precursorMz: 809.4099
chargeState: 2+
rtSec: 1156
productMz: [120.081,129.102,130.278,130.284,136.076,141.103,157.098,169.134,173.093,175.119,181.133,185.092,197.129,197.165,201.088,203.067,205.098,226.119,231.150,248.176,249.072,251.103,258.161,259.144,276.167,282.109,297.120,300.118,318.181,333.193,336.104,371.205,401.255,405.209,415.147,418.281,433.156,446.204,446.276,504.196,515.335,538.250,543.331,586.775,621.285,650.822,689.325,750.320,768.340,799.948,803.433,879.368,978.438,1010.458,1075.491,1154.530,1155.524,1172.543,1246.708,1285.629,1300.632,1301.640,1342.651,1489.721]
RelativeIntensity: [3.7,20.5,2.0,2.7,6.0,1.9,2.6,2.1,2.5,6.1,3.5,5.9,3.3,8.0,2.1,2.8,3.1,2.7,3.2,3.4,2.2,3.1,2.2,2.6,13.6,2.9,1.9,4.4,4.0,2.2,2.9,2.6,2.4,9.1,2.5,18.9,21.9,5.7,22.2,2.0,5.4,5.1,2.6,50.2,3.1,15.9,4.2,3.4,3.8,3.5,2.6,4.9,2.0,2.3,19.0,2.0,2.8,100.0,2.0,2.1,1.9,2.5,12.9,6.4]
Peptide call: KFGLPPVEETDETR [0.99]
Calculated monoisotopic mass: 1616.8046 Da
Precursor mass error: +0.4 ppm
Residues the ladder does not order: F2-G3, T10-D11
Assigned peaks: imm F at 120.081; internal PV-CO at 169.134; y1 at 175.119; internal PV at 197.129; internal FG at 205.098; a2 at 248.176; b2-H2O at 258.161; b2-NH3 at 259.144; internal FGL at 318.181; b3 at 333.193; y3 at 405.209; a4 at 418.281; b4 at 446.276; a5 at 515.335; y9²⁺ at 538.250; b5 at 543.331; y10²⁺ at 586.775; y5 at 621.285; y6 at 750.320; y7 at 879.368; y8 at 978.438; y9 at 1075.491; y10-H2O at 1154.530; y10-NH3 at 1155.524; y10 at 1172.543; y11 at 1285.629; b12 at 1342.651; y13 at 1489.721

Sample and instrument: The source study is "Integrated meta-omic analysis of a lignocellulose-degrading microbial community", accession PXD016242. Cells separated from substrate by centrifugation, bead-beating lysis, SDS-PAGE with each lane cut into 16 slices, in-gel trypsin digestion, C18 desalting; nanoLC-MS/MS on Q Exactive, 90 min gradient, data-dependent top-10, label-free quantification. Sample details: organism: SEM1b microbial consortium (Ruminiclostridium thermocellum, Coprothermobacter proteolyticus, Methanothermobacter thermautotrophicus and others); material: cells from culture; medium: spruce cellulose medium; time: 13 h. Digested with trypsin. Acquisition: HCD on Q Exactive.